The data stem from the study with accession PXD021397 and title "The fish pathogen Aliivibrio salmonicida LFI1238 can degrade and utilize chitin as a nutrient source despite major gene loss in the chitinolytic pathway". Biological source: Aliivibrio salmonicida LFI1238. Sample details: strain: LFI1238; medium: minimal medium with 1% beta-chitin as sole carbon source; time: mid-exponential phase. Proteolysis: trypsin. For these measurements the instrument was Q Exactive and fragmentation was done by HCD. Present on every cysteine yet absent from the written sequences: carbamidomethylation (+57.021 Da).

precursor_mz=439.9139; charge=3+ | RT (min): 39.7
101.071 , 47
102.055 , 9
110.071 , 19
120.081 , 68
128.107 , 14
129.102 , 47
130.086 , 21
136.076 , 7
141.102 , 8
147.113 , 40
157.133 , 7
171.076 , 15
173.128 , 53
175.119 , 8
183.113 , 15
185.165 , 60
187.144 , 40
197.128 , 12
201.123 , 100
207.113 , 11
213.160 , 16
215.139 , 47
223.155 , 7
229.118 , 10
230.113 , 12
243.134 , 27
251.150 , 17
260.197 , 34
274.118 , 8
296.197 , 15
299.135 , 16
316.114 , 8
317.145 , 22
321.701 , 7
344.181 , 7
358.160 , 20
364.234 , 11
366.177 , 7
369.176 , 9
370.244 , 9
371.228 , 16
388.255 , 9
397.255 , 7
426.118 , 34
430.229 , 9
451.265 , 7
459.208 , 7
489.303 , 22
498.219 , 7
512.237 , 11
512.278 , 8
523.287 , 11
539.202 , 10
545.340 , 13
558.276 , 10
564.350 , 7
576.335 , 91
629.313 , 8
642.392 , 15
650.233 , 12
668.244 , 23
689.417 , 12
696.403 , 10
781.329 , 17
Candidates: {"VTLEDALSTQLK": "firm, 99%"}
Modifications: none | Elemental formula: C57H100N14O21 | Explained intensity: 50% | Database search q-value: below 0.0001 | Species: Aliivibrio salmonicida | Order not fixed by the main ion series: V1-T2, L3-D5
Peak identities:
101.071 , 47 (immonium Q)
102.055 , 9 (immonium E)
110.071 , 19 (n/a)
120.081 , 68 (n/a)
128.107 , 14 (n/a)
129.102 , 47 (y1-H2O)
130.086 , 21 (y1-NH3)
136.076 , 7 (n/a)
141.102 , 8 (n/a)
147.113 , 40 (y1)
157.133 , 7 (n/a)
171.076 , 15 (n/a)
173.128 , 53 (a2)
175.119 , 8 (n/a)
183.113 , 15 (b2-H2O)
185.165 , 60 (n/a)
187.144 , 40 (n/a)
197.128 , 12 (n/a)
201.123 , 100 (b2)
207.113 , 11 (n/a)
213.160 , 16 (n/a)
215.139 , 47 (n/a)
223.155 , 7 (n/a)
229.118 , 10 (n/a)
230.113 , 12 (n/a)
243.134 , 27 (n/a)
251.150 , 17 (n/a)
260.197 , 34 (y2)
274.118 , 8 (n/a)
296.197 , 15 (b3-H2O)
299.135 , 16 (STQ-H2O internal)
316.114 , 8 (EDA internal)
317.145 , 22 (STQ internal)
321.701 , 7 (n/a)
344.181 , 7 (TLE internal)
358.160 , 20 (LED internal)
364.234 , 11 (n/a)
366.177 , 7 (n/a)
369.176 , 9 (n/a)
370.244 , 9 (y3-H2O)
371.228 , 16 (y3-NH3)
388.255 , 9 (y3)
397.255 , 7 (n/a)
426.118 , 34 (n/a)
430.229 , 9 (LSTQ internal)
451.265 , 7 (n/a)
459.208 , 7 (TLED internal)
489.303 , 22 (y4)
498.219 , 7 (n/a)
512.237 , 11 (n/a)
512.278 , 8 (n/a)
523.287 , 11 (n/a)
539.202 , 10 (n/a)
545.340 , 13 (n/a)
558.276 , 10 (b5)
564.350 , 7 (n/a)
576.335 , 91 (y5)
629.313 , 8 (b6)
642.392 , 15 (n/a)
650.233 , 12 (n/a)
668.244 , 23 (n/a)
689.417 , 12 (y6)
696.403 , 10 (n/a)
781.329 , 17 (n/a)